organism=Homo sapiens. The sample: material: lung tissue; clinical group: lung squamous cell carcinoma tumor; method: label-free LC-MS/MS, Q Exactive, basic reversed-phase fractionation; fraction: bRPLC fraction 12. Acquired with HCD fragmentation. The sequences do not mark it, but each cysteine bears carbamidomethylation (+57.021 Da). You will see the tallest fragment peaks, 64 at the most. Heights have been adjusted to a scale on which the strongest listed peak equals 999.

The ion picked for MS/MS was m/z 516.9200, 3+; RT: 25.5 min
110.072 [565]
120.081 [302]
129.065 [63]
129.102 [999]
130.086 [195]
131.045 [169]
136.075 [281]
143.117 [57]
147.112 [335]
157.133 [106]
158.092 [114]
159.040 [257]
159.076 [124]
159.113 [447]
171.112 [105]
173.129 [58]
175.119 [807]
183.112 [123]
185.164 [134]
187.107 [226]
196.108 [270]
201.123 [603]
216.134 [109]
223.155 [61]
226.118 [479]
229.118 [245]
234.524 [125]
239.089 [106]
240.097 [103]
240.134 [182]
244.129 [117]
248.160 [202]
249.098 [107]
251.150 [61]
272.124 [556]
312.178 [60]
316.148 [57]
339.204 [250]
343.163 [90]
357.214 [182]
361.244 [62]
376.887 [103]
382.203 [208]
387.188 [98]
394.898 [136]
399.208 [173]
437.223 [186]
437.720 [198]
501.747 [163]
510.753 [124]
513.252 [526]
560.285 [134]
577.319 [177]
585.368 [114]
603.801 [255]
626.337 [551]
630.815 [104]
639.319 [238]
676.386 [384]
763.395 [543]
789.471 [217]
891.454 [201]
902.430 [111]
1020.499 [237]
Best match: (carb)-DLASVEQHINSHR - 99%
Chemical formula: C63H101N23O23 | Monoisotopic mass: 1547.7441 Da | Precursor mass error: -3.8 ppm | Explained intensity: 57% | Bonds covered: 12 of 12 | Species: Homo sapiens | Measured neutral mass: 1547.738 Da | Order taken from the database: none
Identified fragments:
110.072	imm. H
131.045	a1
158.092	y1-NH3
159.040	b1
159.076	int(AS)
159.113	int(SV-CO)
175.119	y1
187.107	int(SV)
201.123	int(VE-CO)
223.155	int(HI-CO)
229.118	int(VE)
244.129	a2
251.150	int(HI)
272.124	b2
312.178	y2
316.148	int(SVE)
343.163	b3
382.203	y6^2
387.188	int(ASVE)
399.208	y3
437.223	y7-H2O^2
437.720	y7-NH3^2
501.747	y8-H2O^2
510.753	y8^2
513.252	y4
560.285	y9^2
603.801	y10^2
626.337	y5
639.319	y11^2
763.395	y6
891.454	y7
1020.499	y8